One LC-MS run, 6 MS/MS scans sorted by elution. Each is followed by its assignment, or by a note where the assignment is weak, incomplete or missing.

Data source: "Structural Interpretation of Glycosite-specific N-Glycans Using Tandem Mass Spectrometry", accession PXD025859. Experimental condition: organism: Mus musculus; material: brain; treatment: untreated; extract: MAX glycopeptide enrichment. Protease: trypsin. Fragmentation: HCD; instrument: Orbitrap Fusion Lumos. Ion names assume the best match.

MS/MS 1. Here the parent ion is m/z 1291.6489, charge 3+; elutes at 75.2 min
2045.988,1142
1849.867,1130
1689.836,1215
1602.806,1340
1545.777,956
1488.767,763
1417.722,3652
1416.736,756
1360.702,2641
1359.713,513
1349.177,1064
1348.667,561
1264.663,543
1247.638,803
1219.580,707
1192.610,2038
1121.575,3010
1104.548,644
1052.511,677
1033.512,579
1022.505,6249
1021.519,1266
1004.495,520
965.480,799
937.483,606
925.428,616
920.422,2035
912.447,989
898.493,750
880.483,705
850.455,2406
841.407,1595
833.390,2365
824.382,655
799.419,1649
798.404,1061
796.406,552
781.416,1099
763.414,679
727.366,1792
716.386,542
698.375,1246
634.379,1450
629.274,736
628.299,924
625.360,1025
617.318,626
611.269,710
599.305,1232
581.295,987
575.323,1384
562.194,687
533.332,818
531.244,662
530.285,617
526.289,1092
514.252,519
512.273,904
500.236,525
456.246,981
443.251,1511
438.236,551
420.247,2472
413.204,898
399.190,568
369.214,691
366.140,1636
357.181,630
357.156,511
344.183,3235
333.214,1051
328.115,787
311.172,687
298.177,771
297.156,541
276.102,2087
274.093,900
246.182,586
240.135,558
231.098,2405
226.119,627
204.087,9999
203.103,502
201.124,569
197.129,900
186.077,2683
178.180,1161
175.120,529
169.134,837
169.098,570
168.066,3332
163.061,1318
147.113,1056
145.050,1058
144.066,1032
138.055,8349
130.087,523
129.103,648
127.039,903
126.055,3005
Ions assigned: 129.103 y(1)-H2O, 130.087 y(1)-NH3, 147.113 y(1), 203.103 a(2), 226.119 int. AGP, 231.098 b(2), 240.135 int. PAA, 246.182 y(2), 297.156 int. AGPA, 298.177 int. PVT, 311.172 int. VNP, 333.214 y(3), 344.183 b(3), 369.214 int. TVAP, 420.247 y(4), 443.251 b(4), 512.273 b(5)-H2O, 514.252 int. PVTSE, 530.285 b(5), 533.332 y(5), 599.305 b(6)-H2O, 617.318 b(6), 628.299 int. PVTSEN, 634.379 y(6), 698.375 b(7)-H2O, 716.386 b(7), 799.419 b(8)-H2O, 850.455 y(8), 898.493 b(9)-H2O, 965.480 y(9), 1004.495 y(10)-H2O, 1022.505 y(10), 1104.548 y(11)-NH3, 1121.575 y(11), 1192.610 y(12), 1360.702 y(14), 1417.722 y(15), 1488.767 y(16), 1545.777 y(17), 1602.806 y(18), 1689.836 y(19), 1849.867 y(20), 2045.988 y(22)
Best candidate: TELVSSVTVAPVTSENVNPVC(+57.02)SGGAGPAAVGN(+0.98)SETLSSVK
How sure: 0.99
Lower-ranked matches: none

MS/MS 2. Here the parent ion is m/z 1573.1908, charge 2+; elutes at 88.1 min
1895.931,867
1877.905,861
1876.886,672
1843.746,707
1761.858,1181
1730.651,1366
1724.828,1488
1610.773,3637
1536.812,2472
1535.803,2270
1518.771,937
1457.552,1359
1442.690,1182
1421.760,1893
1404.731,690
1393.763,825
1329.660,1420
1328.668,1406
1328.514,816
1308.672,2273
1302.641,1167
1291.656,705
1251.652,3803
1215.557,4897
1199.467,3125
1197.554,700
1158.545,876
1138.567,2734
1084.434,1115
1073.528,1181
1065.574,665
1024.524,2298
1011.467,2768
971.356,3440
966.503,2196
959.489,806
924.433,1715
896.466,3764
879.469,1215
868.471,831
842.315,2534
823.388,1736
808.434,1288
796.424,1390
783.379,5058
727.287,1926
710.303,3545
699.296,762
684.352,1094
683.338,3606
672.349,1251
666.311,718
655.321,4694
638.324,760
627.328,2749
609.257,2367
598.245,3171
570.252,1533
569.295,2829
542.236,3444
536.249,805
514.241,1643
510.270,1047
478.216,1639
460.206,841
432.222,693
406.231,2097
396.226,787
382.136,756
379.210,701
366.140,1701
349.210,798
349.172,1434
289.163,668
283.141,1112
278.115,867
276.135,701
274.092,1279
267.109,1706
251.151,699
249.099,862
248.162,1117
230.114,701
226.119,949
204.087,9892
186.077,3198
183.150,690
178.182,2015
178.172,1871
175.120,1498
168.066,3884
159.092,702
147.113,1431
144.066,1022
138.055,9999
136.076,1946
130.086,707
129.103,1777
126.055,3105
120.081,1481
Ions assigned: 120.081 imm(F), 129.103 y(1)-H2O, 130.086 y(1)-NH3, 136.076 imm(Y), 147.113 y(1), 248.162 y(2), 349.210 y(3), 382.136 int. HED, 406.231 y(4), 569.295 y(5), 570.252 a(5), 598.245 b(5), 666.311 y(6)-NH3, 683.338 y(6), 699.296 a(6), 727.287 b(6), 796.424 y(7), 842.315 b(7), 959.489 y(8), 971.356 b(8), 1073.528 y(9), 1084.434 b(9), 1199.467 b(10), 1302.641 y(11), 1328.514 b(11), 1457.552 b(12), 1730.651 b(15), 1843.746 b(16)
Best candidate: C(+39.99)GFIHEDELDEETGDITQNYINYGTTK
How sure: 0.70
Lower-ranked matches: none

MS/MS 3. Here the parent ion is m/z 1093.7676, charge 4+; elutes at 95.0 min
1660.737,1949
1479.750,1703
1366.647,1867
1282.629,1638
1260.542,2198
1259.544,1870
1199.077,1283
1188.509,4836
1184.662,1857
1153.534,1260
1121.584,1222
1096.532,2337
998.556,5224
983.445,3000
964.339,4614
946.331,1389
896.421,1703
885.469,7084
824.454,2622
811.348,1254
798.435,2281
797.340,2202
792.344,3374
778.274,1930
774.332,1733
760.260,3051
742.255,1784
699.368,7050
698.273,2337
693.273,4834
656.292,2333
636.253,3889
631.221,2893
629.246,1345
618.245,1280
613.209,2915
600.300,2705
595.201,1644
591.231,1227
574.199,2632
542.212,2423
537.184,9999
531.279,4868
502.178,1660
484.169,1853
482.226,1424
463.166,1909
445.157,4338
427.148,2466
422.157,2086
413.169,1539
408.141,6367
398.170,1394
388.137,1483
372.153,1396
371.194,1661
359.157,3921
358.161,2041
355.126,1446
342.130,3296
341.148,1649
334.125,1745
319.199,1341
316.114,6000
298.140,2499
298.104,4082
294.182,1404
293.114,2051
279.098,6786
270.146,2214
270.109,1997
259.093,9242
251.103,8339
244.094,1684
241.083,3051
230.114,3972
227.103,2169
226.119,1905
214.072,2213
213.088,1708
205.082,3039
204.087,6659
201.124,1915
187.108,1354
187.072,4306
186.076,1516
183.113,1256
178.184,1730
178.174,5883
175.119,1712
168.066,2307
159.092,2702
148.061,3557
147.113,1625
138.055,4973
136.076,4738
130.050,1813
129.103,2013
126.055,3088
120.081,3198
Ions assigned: 120.081 imm(F), 129.103 y(1)-H2O, 147.113 y(1), 201.124 y(2)-NH3, 213.088 b(2)-NH3, 230.114 b(2), 298.104 int. EDA-H2O, 298.140 int. EPA, 316.114 int. EDA, 319.199 y(3), 341.148 b(3)-H2O, 342.130 b(3)-NH3, 358.161 int. DEL, 359.157 b(3), 413.169 int. PEDA, 445.157 int. EDAE, 531.279 y(5), 542.212 int. PEDAE, 600.300 y(6)-H3PO4, 629.246 int. PEDAES, 656.292 b(6), 698.273 y(6), 699.368 y(7)-H3PO4, 797.340 y(7), 798.435 y(8)-H3PO4, 885.469 y(9)-H3PO4, 896.421 y(8), 983.445 y(9), 998.556 y(10)-H3PO4, 1096.532 y(10), 1184.662 y(12)-H3PO4, 1282.629 y(12), 1366.647 b(12), 1479.750 b(13)
Best candidate: TQEPAEPQKDELLGFTDQSFSPEDAESLSVLSVVS(+79.97)PDTAK
How sure: 0.90
Lower-ranked matches: none

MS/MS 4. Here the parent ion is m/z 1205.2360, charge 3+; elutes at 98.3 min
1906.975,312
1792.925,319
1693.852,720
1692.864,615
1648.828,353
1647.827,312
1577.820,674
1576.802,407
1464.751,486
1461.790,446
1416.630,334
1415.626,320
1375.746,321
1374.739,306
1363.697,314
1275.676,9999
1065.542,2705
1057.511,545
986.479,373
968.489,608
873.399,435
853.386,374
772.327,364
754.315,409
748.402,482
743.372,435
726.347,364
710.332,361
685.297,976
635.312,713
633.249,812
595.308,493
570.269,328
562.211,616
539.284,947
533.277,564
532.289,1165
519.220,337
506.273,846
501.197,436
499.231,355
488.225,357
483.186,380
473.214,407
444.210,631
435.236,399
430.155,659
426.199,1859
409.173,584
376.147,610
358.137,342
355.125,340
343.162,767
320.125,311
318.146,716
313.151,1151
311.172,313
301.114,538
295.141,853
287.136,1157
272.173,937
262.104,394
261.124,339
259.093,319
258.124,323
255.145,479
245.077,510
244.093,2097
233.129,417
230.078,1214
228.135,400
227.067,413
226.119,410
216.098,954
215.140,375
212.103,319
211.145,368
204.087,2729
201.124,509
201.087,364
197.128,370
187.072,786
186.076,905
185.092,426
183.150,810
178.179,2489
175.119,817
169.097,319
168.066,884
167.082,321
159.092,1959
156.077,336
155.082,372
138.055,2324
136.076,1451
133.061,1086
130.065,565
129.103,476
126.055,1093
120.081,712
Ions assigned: 136.076 imm(Y), 159.092 imm(W), 175.119 y(1), 216.098 b(2), 255.145 y(2)-NH3, 272.173 y(2), 287.136 b(3), 295.141 int. PSQ-H2O, 301.114 int. GEN, 313.151 int. PSQ, 318.146 int. PGY, 430.155 int. GENE, 435.236 y(3), 473.214 b(4), 499.231 int. PSQW, 506.273 y(4), 533.277 y(9)^2+, 570.269 int. PSQWA, 635.312 y(5), 685.297 int. PSQWAD, 748.402 y(6), 968.489 y(8), 1065.542 y(9), 1275.676 y(11), 1374.739 y(12), 1375.746 y(12) isotope, 1461.790 y(13), 1576.802 y(14), 1647.827 y(15), 1648.828 y(15) isotope
Best candidate: SQAWMSYAGENELPSQWADSVPLPGYIEAYPR picked at isotope +1
How sure: 0.85
Lower-ranked matches: SQAWMSYAGEN(+0.98)ELPSQWADSVPLPGYIEAYPR - 0.10

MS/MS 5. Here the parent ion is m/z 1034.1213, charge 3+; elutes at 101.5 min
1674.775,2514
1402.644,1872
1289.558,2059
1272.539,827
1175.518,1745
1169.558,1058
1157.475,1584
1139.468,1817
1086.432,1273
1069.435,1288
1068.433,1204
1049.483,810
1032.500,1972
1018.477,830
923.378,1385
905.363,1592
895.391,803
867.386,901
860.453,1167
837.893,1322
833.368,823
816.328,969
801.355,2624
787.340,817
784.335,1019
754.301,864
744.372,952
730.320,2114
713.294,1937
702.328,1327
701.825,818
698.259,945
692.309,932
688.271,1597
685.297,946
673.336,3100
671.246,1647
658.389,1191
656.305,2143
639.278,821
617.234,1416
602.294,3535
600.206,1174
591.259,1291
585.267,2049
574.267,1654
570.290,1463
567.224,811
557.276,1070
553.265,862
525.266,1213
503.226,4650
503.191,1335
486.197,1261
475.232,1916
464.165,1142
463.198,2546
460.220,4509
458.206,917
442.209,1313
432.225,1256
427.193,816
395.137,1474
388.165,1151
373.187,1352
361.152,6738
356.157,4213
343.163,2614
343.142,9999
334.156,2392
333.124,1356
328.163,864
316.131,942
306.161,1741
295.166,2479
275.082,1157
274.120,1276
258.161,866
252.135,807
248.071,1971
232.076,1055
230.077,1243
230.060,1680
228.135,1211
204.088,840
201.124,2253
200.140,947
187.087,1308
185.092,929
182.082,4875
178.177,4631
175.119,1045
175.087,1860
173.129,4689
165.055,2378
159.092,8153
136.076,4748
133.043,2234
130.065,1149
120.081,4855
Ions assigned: 120.081 imm(F), 133.043 imm(C(cam)), 136.076 imm(Y), 159.092 imm(W), 182.082 y(1), 228.135 int. GGL, 275.082 int. C(+57.02)GG, 295.166 y(2), 333.124 int. TC(+57.02)A, 343.142 b(3)-H2O, 343.163 int. LDN, 356.157 int. PSGN, 361.152 b(3), 373.187 int. SWV, 388.165 int. NIC(+57.02), 395.137 int. C(+57.02)AY, 432.225 a(4), 442.209 b(4)-H2O, 460.220 b(4), 464.165 int. MTC(+57.02)A, 503.191 int. DNIC(+57.02), 503.226 int. PSGNF, 591.259 b(5), 602.294 int. PSGNFV, 692.309 b(6), 905.363 b(8)-H2O, 923.378 b(8), 1068.433 b(9)-H2O, 1069.435 b(9)-H2O isotope, 1086.432 b(9), 1139.468 b(10)-H2O, 1157.475 b(10)
Best candidate: SSWVMTC(+57.02)AYAPSGNFVAC(+57.02)GGLDNIC(+57.02)SIY
How sure: 0.90
Lower-ranked matches: none

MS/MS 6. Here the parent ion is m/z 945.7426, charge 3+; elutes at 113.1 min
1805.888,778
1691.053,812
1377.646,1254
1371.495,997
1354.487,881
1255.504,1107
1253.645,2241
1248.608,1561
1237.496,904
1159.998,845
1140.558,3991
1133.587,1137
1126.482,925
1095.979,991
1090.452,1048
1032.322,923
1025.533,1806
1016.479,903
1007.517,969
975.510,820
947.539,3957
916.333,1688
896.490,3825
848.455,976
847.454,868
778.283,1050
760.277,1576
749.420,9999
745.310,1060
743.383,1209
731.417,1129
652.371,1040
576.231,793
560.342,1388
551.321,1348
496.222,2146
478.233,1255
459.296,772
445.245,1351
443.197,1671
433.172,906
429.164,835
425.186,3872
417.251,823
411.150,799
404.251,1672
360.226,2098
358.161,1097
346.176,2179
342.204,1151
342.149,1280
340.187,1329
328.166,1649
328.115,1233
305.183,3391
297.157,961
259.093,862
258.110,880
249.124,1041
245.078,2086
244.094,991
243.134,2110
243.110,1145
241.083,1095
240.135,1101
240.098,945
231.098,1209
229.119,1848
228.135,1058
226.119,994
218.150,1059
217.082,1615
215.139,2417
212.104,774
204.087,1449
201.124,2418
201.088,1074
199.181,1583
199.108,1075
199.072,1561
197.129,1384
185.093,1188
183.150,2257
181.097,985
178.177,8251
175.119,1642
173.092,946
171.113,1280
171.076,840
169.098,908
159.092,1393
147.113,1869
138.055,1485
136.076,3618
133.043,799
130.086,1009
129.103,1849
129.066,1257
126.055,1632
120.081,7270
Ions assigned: 120.081 imm(F), 129.103 y(1)-H2O, 130.086 y(1)-NH3, 147.113 y(1), 199.072 b(2)-H2O, 201.124 y(2)-NH3, 217.082 b(2), 218.150 y(2), 305.183 y(3), 328.115 b(3)-H2O, 328.166 int. FPT-H2O, 340.187 int. PIE, 342.204 int. IID, 346.176 int. FPT, 358.161 int. IDE, 404.251 y(4), 429.164 b(4)-H2O, 445.245 int. PTFV, 551.321 y(5), 576.231 b(5)-H2O, 652.371 y(6), 731.417 y(7)-H2O, 749.420 y(7), 778.283 b(7)-H3PO4, 896.490 y(8), 1007.517 y(9)-H2O, 1025.533 y(9), 1032.322 b(9)-H3PO4, 1140.558 y(10), 1253.645 y(11), 1371.495 b(12)-H3PO4
Best candidate: ESETFS(+79.97)DSS(+79.97)PIEIIDEFPTFVSAK
How sure: 0.35
Lower-ranked matches: ESETFSDS(+79.97)S(+79.97)PIEIIDEFPTFVSAK - 0.30; ESETFS(+79.97)DS(+79.97)SPIEIIDEFPTFVSAK - 0.10; ESET(+79.97)FSDSS(+79.97)PIEIIDEFPTFVSAK - 0.10